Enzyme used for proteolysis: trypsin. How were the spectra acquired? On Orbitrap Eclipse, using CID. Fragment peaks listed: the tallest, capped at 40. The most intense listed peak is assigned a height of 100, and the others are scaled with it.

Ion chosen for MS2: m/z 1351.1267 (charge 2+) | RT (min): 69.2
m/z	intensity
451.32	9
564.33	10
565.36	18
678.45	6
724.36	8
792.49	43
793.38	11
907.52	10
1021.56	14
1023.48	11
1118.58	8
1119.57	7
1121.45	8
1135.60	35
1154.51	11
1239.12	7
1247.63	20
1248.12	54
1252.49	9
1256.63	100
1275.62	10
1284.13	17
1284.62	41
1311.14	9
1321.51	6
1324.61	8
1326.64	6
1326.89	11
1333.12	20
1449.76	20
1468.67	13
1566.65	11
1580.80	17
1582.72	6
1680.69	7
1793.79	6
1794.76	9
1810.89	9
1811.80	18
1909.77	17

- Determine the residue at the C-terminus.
  Lysine [K].

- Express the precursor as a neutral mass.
  With 1.00728 as the proton mass, (m/z − 1.00728) × 2 = 2700.239 Da.

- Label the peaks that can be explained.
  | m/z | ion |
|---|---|
| 451.32 | y1 +K[+304.2071] |
| 565.36 | y2 +N |
| 678.45 | y3 +I |
| 792.49 | y4 +N |
| 907.52 | y5 +D |
| 1021.56 | y6 +N |
| 1135.60 | y7 +N |
| 1449.76 | y10 +SNI |
| 1580.80 | y11 +M |
| 1810.89 | y13 +TE |
| 564.33 | b3 +[+304.2071]-STA |
| 724.36 | b4 +C[+57.0215] |
| 1121.45 | b7 +S[+79.9663]TE |
| 1252.49 | b8 +M |
| 1566.65 | b11 +SNI |
| 1680.69 | b12 +N |
| 1909.77 | b14 +ND |
| 1118.58 | y7-NH3 |
| 793.38 | b5-H3PO4 |
| 1023.48 | b7-H3PO4 |
| 1154.51 | b8-H3PO4 |
| 1321.51 | b9-H2O |
| 1468.67 | b11-H3PO4 |
| 1582.72 | b12-H3PO4 |

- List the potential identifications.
  [+304.2071]-STAC[+57.0215]S[+79.9663]TEMSNINNDNINK[+304.2071]
Confidence: good

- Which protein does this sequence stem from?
  Ankyrin-repeat protein, putative (PF3D7_0627100, C6KTA7), residues 96 to 113.

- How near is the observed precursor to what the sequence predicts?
  Against the calculated m/z of 1351.1263, the error is +0.3 ppm.

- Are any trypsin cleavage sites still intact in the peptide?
  No, none.